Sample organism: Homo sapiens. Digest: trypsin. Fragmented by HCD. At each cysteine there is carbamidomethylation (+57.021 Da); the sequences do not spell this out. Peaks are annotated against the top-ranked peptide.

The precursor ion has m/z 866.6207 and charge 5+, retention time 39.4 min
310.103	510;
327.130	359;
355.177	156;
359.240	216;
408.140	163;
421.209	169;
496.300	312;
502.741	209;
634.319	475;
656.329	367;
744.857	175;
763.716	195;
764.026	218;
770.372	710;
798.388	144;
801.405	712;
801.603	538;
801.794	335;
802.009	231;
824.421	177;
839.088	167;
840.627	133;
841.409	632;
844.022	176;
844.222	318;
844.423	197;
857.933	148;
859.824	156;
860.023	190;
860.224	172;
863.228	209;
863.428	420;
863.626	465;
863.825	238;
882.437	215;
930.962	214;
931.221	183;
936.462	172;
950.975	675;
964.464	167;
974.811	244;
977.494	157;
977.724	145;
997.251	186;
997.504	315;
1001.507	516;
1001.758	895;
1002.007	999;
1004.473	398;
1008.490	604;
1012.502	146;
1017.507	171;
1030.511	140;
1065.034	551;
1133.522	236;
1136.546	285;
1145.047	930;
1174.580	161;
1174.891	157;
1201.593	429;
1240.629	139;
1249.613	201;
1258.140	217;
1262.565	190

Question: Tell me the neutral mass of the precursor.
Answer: The m/z less the proton mass (1.00728), all multiplied by 5, is 4328.067 Da.

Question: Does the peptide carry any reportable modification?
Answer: No reportable modification.

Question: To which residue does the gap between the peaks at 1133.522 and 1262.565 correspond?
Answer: That is a gap of 129.043, so it matches glutamate (E) (residue mass 129.043).

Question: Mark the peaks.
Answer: 310.103 [b3-NH3], 327.130 [b3], 355.177 [internal PWA], 359.240 [y3], 408.140 [internal DYE], 421.209 [y7++], 496.300 [y4], 502.741 [y8++], 634.319 [y16+++], 656.329 [y5], 770.372 [y6], 801.405 [y20+++], 839.088 [y21+++], 841.409 [y7], 863.228 [prec-NH3^5], 863.428 [y14-NH3++], 936.462 [y23+++], 950.975 [y16++], 964.464 [b16++], 974.811 [y24+++], 1004.473 [y8], 1008.490 [y17++], 1012.502 [b17-NH3++], 1017.507 [y25+++], 1065.034 [y18++], 1133.522 [y9], 1136.546 [y19-NH3++], 1145.047 [y19++], 1201.593 [y20++], 1240.629 [y31+++], 1249.613 [y21-NH3++], 1258.140 [y21++], 1262.565 [y10]

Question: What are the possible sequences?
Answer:
#1 NPDPWAKNLNEKDYELLCLDGTRKPVEEYANCHLAR 0.99

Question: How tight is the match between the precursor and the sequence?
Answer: theoretical_mz=866.6221; error=-1.7 ppm.

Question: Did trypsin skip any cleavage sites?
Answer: Uncut after K7, K12 and R23; total 3.

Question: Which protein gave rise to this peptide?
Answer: Serotransferrin (TF, P02787), residues 565 to 600.